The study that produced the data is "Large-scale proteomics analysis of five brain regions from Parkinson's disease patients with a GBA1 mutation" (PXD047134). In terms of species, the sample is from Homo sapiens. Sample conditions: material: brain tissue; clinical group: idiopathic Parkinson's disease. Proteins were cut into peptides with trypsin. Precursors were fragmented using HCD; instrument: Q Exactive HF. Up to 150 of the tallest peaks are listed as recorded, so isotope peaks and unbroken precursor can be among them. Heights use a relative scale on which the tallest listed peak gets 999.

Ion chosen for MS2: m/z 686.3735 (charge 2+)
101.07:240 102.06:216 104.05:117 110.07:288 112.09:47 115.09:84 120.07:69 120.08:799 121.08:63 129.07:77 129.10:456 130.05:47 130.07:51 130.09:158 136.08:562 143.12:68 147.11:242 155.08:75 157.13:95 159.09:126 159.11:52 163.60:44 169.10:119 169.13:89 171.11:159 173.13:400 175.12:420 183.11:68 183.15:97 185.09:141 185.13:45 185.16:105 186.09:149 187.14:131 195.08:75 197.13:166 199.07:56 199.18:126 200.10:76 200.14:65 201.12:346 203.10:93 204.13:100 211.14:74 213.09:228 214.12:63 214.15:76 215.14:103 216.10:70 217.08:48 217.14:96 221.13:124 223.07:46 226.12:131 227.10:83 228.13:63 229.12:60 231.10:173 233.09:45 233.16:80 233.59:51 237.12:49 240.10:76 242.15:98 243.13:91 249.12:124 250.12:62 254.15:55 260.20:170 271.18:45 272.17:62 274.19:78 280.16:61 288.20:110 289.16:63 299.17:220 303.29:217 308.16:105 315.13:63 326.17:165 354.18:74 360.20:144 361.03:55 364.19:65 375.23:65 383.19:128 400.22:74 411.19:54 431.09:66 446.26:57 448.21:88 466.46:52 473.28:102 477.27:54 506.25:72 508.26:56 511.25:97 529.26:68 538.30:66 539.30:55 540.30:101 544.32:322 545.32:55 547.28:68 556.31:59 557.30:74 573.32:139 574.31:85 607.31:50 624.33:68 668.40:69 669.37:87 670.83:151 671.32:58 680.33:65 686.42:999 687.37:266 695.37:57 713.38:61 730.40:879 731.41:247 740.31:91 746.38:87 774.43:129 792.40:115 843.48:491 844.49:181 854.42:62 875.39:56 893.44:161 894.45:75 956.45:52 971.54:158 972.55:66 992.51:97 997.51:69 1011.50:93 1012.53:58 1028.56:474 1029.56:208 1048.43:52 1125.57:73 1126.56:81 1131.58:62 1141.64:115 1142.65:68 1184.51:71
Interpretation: ETLGQIWALANR
Probability correct: 99%
Calculated monoisotopic mass: 1370.7306 Da
Precursor error: +1.3 ppm
Matched intensity: 31%
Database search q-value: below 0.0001
Order not fixed by the main ion series: E1-T2
Ion assignments:
- y6+, 730.40
- y7+, 843.48
- y9+, 1028.56
- y1+, 175.12
- y5+, 544.32
- y6+ iso1, 731.41
- Imm-Q, 101.07
- b2-H2O+, 213.09
- internal LGQ, 299.17
- a1+, 102.06
- y9+ iso1, 1029.56
- y7+ iso1, 844.49
- b2+, 231.10
- b3-H2O+, 326.17
- y8+, 971.54
- y3+, 360.20
- b4-H2O+, 383.19
- Imm-W, 159.09
- y10+, 1141.64
- y4+, 473.28
- b5-H2O+, 511.25
- a2+, 203.10
- internal TLGQ, 400.22
- b6-H2O+, 624.33
- b5+, 529.26
- y8+ iso1, 972.55
- y2+, 289.16
- y6-NH3+, 713.38
- b9+, 1012.53
- y5+ iso1, 545.32
- Imm-R-NH3, 112.09